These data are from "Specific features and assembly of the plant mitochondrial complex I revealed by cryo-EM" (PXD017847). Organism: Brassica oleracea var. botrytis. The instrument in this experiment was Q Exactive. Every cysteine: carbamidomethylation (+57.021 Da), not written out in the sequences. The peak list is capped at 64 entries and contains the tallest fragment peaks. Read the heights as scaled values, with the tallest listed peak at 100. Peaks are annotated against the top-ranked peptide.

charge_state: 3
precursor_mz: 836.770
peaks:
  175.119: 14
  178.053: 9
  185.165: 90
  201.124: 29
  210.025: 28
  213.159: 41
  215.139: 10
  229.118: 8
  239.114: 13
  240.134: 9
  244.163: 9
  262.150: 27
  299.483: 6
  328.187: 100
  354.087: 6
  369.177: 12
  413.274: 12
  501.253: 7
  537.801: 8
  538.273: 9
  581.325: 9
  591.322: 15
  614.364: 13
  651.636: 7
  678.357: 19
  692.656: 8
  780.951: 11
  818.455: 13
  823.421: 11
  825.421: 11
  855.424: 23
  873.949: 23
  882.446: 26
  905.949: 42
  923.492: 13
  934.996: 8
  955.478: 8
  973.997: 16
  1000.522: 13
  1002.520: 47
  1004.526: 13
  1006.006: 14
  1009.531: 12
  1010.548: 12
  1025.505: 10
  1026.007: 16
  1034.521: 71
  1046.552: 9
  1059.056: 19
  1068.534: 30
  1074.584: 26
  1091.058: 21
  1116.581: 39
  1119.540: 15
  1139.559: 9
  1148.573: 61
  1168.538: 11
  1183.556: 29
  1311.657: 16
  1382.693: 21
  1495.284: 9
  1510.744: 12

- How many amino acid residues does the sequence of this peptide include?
  Residue count: 23.

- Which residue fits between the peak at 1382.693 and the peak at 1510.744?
  The gap amounts to 128.051; the matching residue is glutamine (Q) at residue mass 128.059.

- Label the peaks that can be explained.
  175.119: y_1; 185.165: a_2; 201.124: internal TV; 213.159: b_2; 229.118: internal DI; 328.187: b_3; 581.325: b_6-H2O; 591.322: y_5; 614.364: y_6-CH4SO; 678.357: y_6; 818.455: y_8-CH4SO; 823.421: y_15-CH4SO++; 825.421: y_7; 855.424: y_15++; 873.949: y_16-CH4SO++; 882.446: y_8; 905.949: y_16++; 923.492: y_17-CH4SO++; 955.478: y_17++; 973.997: y_18-CH4SO++; 1002.520: y_19-CH4SO++; 1004.526: y_9-CH4SO; 1006.006: y_18++; 1025.505: y_19-H2O++; 1026.007: y_19-NH3++; 1034.521: y_19++; 1059.056: y_20-CH4SO++; 1068.534: y_9; 1091.058: y_20++; 1116.581: y_21-CH4SO++; 1139.559: y_21-H2O++; 1148.573: y_21++; 1183.556: y_10; 1311.657: y_11; 1382.693: y_12; 1510.744: y_13

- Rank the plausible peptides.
  LVDIGTVTAQQAKDWGFSGVM[Oxidation]LR
Probability correct: 99%

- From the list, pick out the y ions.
  y1, y5, y6, y7, y8, y9, y10, y11, y12, y13, y15, y16, y17, y18, y19, y20 and y21.

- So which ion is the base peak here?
  m/z 328.187 corresponds to b_3, i.e. the first 3 residues (LVD), charge 1+.